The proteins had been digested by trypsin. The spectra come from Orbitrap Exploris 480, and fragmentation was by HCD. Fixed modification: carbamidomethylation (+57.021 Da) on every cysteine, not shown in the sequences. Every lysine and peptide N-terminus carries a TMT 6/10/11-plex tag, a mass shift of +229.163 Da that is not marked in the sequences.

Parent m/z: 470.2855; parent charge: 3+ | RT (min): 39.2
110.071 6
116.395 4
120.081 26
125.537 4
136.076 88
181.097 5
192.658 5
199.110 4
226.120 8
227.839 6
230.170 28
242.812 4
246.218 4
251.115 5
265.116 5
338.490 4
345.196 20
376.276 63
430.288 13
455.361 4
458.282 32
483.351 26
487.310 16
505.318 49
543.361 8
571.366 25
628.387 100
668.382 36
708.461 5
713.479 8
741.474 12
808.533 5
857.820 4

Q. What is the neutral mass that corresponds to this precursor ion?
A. By the relation M = (m/z − 1.00728) × 3, M is 1407.835 Da.

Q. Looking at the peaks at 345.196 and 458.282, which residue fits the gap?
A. Gap 113.086: leucine or isoleucine (L/I), residue mass 113.084.

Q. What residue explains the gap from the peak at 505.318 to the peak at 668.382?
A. Subtraction gives 163.064, which matches the residue mass of tyrosine (Y) (163.063).

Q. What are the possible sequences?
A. DLLGIYEK (99%)

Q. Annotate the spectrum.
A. imm Y = 136.076 | whole tag = 230.170 | b1 = 345.196 | y1 = 376.276 | a2 = 430.288 | b2 = 458.282 | y2-H2O = 487.310 | y2 = 505.318 | b3 = 571.366 | b4 = 628.387 | y3 = 668.382 | a5 = 713.479 | b5 = 741.474

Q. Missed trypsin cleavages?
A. Zero missed sites.

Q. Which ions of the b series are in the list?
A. b1, b2, b3, b4 and b5.

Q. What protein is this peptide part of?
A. Phosphatidylinositol-glycan-specific phospholipase D (GPLD1, P80108), residues 188 to 195.